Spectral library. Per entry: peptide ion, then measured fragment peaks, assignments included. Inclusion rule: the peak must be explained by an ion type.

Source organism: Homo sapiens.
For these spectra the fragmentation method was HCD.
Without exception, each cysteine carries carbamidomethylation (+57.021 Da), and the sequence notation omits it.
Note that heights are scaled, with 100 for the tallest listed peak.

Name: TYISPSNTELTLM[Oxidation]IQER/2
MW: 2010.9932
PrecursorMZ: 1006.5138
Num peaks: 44
136.077 10 immonium Y
157.099 6 int SP-CO
175.120 12 y1
185.094 8 int SP
201.125 17 int IS
237.126 72 a2
265.121 100 b2
299.138 8 int PSN
304.166 10 y2
378.206 23 b3
386.173 5 int SPSN
400.186 7 int PSNT
432.225 22 y3
447.228 8 b4-H2O
465.241 18 b4
529.231 9 int PSNTE
545.310 21 y4
628.345 10 y5-CH4SO
642.317 8 int PSNTEL
692.347 26 y5
741.434 7 y6-CH4SO
765.392 14 y13-H2O 2+
765.892 17 y13-NH3 2+
774.399 48 y13 2+
785.917 5 y14-CH4SO 2+
805.431 23 y6
808.908 8 y14-H2O 2+
809.406 17 y14-NH3 2+
817.913 26 y14 2+
842.480 18 y7-CH4SO
906.480 41 y7
955.567 11 y8-CH4SO
1019.563 32 y8
1084.611 9 y9-CH4SO
1148.610 22 y9
1185.656 9 y10-CH4SO
1299.695 3 y11-CH4SO
1363.700 8 y11
1386.732 5 y12-CH4SO
1450.738 8 y12
1483.782 21 y13-CH4SO
1547.793 46 y13
1570.823 12 y14-CH4SO
1634.821 22 y14
Reliability: near certain, 99%

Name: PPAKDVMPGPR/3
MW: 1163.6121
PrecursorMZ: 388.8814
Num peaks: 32
141.104 2 int PA-CO
155.083 2 int PG
169.098 2 int PA
175.121 3 y1
200.142 1 int AK
213.629 16 y4 2+
255.146 5 y2-NH3
266.152 1 b3
272.175 3 y2
297.196 1 int PAK
304.677 4 b6 2+
312.170 3 y3-NH3
329.196 11 y3
394.253 3 b4
409.224 9 y4-NH3
412.221 2 int PAKD
426.250 100 y4
450.243 4 y8 2+
485.767 1 y9 2+
491.267 3 b5-H2O
509.277 8 b5
511.293 1 int PAKDV
534.293 6 y10 2+
557.292 7 y5
580.351 5 a6
608.347 6 b6
642.331 2 int PAKDVM
656.363 4 y6
739.390 3 b7
771.389 7 y7
899.485 3 y8
970.526 2 y9
Reliability: near certain, 99%